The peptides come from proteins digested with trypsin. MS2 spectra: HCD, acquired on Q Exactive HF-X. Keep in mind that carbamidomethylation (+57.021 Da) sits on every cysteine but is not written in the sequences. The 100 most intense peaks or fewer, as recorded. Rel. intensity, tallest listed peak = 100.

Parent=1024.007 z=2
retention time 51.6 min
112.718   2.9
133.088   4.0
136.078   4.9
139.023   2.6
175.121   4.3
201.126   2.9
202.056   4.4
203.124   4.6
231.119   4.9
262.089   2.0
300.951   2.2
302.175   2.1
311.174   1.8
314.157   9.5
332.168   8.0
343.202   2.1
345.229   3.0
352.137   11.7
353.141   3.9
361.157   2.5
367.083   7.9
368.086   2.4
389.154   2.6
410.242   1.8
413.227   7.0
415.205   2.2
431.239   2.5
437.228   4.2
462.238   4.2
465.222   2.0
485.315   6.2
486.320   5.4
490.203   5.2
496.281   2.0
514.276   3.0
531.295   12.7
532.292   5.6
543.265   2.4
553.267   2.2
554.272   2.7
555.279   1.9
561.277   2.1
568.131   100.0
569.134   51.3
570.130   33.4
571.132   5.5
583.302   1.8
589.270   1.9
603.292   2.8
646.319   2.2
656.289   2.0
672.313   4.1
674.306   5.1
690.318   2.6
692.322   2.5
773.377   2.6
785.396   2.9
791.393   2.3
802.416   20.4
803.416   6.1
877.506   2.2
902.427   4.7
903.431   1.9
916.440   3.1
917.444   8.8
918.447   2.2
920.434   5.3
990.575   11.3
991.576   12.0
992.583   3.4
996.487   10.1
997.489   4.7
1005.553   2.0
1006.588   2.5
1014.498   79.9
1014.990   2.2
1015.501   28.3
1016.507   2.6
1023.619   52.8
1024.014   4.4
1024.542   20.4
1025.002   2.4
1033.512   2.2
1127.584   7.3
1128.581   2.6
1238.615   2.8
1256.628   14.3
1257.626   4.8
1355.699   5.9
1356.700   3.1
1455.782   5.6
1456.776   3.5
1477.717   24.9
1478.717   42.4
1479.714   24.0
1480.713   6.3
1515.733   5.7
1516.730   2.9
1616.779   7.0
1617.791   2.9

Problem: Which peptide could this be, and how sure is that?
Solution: MVTVTCVEIPN[+0.9840]GVDGEAVR
Assignment confidence: near certain, 99%

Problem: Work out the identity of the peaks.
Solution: 175.121 y1 | 203.124 a2 | 231.119 b2 | 302.175 int(TVT) | 314.157 b3-H2O | 332.168 b3 | 345.229 y3 | 361.157 int(VTC) | 389.154 int(CVE) | 413.227 b4-H2O | 431.239 b4 | 490.203 int(TCVE) | 514.276 b5-H2O | 531.295 y5 | 532.292 b5 | 646.319 y6 | 674.306 b6-H2O | 692.322 b6 | 773.377 b7-H2O | 785.396 y8-NH3 | 791.393 b7 | 802.416 y8 | 803.416 y8 M+1 | 902.427 b8-H2O | 903.431 b8-H2O M+1 | 917.444 y9 | 918.447 y9 M+1 | 920.434 b8 | 996.487 y10-H2O | 997.489 y10-H2O M+1 | 1014.498 y10 | 1015.501 y10 M+1 | 1016.507 y10 M+2 | 1024.014 parent++ | 1033.512 b9 | 1127.584 y11 | 1128.581 y11 M+1 | 1238.615 y12-H2O | 1256.628 y12 | 1257.626 y12 M+1 | 1355.699 y13 | 1356.700 y13 M+1 | 1515.733 y14 | 1516.730 y14 M+1 | 1616.779 y15 | 1617.791 y15 M+1

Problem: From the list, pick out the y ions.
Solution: y1, y3, y5, y6, y8, y9, y10, y11, y12, y13, y14 and y15.

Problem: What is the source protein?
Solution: Alanine--glyoxylate aminotransferase family protein (RAK27_04655, A0AAW9JQS2, Carnobacterium maltaromaticum), residues 314 to 332.

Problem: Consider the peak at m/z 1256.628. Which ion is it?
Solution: Identity of m/z 1256.628: y12 - the last 12 residues (EIPNGVDGEAVR), charge 1+.

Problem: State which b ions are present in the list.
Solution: b2, b3, b4, b5, b6, b7, b8 and b9.